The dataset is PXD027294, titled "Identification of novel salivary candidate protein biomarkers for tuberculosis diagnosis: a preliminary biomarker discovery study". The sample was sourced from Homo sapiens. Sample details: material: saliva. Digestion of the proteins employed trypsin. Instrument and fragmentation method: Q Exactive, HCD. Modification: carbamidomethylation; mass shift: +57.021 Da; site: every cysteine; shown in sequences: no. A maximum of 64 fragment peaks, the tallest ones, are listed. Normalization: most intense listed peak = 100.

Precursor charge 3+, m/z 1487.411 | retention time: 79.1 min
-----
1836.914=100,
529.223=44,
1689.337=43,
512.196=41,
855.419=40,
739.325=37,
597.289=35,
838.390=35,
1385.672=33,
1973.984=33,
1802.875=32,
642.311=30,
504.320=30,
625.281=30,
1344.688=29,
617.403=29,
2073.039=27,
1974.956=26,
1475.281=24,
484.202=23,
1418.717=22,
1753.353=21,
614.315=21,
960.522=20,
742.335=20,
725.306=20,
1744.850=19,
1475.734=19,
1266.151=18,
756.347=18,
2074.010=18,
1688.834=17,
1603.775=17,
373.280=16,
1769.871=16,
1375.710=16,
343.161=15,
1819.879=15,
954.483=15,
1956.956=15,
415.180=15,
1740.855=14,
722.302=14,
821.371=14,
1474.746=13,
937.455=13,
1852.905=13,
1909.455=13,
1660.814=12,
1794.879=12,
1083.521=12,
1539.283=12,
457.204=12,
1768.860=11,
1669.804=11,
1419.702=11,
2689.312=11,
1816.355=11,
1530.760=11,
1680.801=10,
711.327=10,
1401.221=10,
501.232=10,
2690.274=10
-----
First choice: LGEDNINVVEGNEQFISASK(carb)SIVHPSYNSNTLNNDIMLIK
Posterior probability: 0.60
Peaks accounted for:
343.161  int DNI
373.280  y3
415.180  b4
457.204  int DNIN
501.232  a5
504.320  y4
512.196  b5-NH3
529.223  b5
614.315  a6
617.403  y5
625.281  b6-NH3
642.311  b6
739.325  b7-NH3
756.347  b7
838.390  b8-NH3
855.419  b8
937.455  b9-NH3
954.483  b9
960.522  y8
1083.521  b10
1266.151  y22(2+)
1375.710  y12
1475.281  y26(2+)
1530.760  y27-NH3(2+)
1539.283  y27(2+)
1660.814  y29(2+)
1680.801  y30-NH3(2+)
1689.337  y30(2+)
1744.850  y31-H2O(2+)
1794.879  y32-NH3(2+)
1819.879  y16-NH3
1836.914  y16
1852.905  y33(2+)
1956.956  y17-NH3
1973.984  y17
2073.039  y18
2689.312  y24